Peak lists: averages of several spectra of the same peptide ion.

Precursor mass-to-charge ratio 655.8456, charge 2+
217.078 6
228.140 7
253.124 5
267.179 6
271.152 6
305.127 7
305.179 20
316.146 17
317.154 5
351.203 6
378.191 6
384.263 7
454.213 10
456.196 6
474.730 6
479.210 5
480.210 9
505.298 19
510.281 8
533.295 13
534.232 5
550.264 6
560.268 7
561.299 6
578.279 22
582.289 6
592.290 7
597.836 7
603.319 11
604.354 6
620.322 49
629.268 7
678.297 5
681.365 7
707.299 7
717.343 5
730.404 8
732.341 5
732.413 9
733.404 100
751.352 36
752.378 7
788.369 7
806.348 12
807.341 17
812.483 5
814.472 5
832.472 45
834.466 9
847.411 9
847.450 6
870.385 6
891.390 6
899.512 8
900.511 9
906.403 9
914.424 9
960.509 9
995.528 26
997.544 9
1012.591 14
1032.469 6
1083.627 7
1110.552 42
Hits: {"SLDYVIDTVSAK": "99%"}
Modified residues: none
Monoisotopic mass: 1309.6765 Da
Bonds covered: 7 of 11
Order taken from the database: S1-L2, T8-V9, S10-K12
Peak annotations: y(3) (305.179), y(5) (505.298), y(6) (620.322), y(7) (733.404), y(8) (832.472), y(9) (995.528), y(10) (1110.552), b(3) (316.146), b(4) (479.210), b(5) (578.279), y(8)-H2O (814.472), y(11)-H2O++ (603.319), b(5)-H2O (560.268), b(7)-H2O (788.369), int DT (217.078), b(3) iso1 (317.154)

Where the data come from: The sample is from Zea mays. Ion dissociation was performed by CID.